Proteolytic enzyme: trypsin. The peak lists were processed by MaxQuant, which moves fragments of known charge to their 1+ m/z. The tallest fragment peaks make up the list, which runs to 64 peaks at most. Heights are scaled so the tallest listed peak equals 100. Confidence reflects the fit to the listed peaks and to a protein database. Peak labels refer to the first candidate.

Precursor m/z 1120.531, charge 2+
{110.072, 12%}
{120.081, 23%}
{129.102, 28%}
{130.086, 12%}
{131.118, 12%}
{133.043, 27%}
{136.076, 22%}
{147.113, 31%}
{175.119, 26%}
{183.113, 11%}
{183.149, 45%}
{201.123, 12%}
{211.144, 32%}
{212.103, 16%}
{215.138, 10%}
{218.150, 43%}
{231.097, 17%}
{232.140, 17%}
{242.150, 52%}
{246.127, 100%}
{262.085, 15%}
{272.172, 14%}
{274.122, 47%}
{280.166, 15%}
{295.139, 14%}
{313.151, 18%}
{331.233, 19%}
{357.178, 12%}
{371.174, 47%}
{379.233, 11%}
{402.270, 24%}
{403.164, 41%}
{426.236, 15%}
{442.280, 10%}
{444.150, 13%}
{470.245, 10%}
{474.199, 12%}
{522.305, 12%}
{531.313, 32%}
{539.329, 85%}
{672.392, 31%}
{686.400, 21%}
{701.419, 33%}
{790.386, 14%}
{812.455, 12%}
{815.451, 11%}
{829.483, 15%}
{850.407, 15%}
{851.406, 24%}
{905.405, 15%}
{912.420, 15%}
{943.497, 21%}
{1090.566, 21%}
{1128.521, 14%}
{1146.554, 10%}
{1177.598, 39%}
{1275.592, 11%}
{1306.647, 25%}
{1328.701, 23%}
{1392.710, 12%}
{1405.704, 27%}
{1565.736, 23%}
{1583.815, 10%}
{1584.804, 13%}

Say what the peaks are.
m/z 147.113: y1 +K
m/z 218.150: y2 +A
m/z 331.233: y3 +I
m/z 402.270: y4 +A
m/z 531.313: y5 +E
m/z 701.419: y7 +GI
m/z 829.483: y8 +Q
m/z 522.305: y10²⁺ +TL
m/z 1392.710: y13 +SDM[Oxidation]
m/z 274.122: b2 +C[Carbamidomethyl]I
m/z 403.164: b3 +E
m/z 474.199: b4 +A
m/z 129.102: y1-H2O
m/z 130.086: y1-NH3
m/z 201.123: y2-NH3
m/z 812.455: y8-NH3
m/z 1328.701: y13-CH4SO
m/z 133.043: a1
m/z 246.127: a2

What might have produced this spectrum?
C[Carbamidomethyl]IEANM[Oxidation]LSDM[Oxidation]TLQGIEAIAK 99%